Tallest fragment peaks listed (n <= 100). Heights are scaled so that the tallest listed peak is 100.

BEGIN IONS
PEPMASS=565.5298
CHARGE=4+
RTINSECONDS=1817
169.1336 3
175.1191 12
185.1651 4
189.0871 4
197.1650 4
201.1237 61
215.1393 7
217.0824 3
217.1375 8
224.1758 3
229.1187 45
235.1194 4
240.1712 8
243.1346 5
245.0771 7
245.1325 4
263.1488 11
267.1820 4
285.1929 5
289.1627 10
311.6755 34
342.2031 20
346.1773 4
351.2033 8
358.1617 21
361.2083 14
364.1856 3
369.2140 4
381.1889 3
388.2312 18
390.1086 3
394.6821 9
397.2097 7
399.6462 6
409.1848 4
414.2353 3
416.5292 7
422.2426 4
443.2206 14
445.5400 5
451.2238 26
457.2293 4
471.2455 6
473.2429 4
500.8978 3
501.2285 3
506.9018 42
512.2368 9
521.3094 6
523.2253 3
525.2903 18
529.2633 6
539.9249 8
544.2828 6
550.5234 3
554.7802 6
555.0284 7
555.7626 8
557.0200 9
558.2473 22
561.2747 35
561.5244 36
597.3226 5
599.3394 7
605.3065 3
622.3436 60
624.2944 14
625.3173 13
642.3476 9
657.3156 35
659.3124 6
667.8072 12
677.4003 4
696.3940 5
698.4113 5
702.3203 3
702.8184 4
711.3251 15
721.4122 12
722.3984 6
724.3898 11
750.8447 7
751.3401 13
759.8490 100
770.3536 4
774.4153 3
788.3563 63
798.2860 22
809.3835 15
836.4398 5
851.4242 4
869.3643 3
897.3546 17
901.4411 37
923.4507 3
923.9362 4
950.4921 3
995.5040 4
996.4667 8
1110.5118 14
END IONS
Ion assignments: y1 175.1191, y2 289.1627, y3 388.2312, y4 525.2903, y4^2 263.1488, y5 622.3436, y5^2 311.6755, y6 721.4122, y6^2 361.2083, y7 836.4398, y8 996.4667, y9 1110.5118, y9^2 555.7626, y10^2 624.2944, y10^3 416.5292, y11^2 667.8072, y11^3 445.5400, y12^2 711.3251, y13^2 759.8490, y13^3 506.9018, y14^2 809.3835, y14^3 539.9249, b2 285.1929, b3 414.2353, b4 529.2633, b5 642.3476, y12-H2O^2 702.3203, y13-H2O^2 750.8447, y13-NH3^2 751.3401, b2-H2O 267.1820, b3-NH3 397.2097, b4-NH3 512.2368, b5-NH3 625.3173, b6-NH3 724.3898, b9-NH3 995.5040, precursor-NH3^4 561.2747, internal DI-CO 201.1237, internal LE-CO 215.1393, internal ED-CO 217.0824, internal DI 229.1187, internal PH 235.1194, internal LE 243.1346, internal ED 245.0771, internal LED 358.1617, internal NC[Carbamidomethyl]D 390.1086, internal PSSH 409.1848, internal EDIV 457.2293, internal LEDI 471.2455, internal PSSHN 523.2253, precursor-NH3^4 13C 561.5244, y12-H2O^2 13C 702.8184
Rank 1: [Carbamyl]-KLEDIVPSSHNC[Carbamidomethyl]DVPHVNR
Posterior probability: 55%
Alternatives: K[Carbamyl]LEDIVPSSHNC[Carbamidomethyl]DVPHVNR [30%]
Neutral mass: 2258.090 Da

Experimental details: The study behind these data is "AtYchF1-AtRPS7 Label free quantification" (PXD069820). Sample: Arabidopsis thaliana. Recorded for this sample: material: whole seedlings; time: 11 days old. The proteins were cleaved with trypsin. Mass spectrometer Orbitrap Fusion Lumos, fragmentation HCD.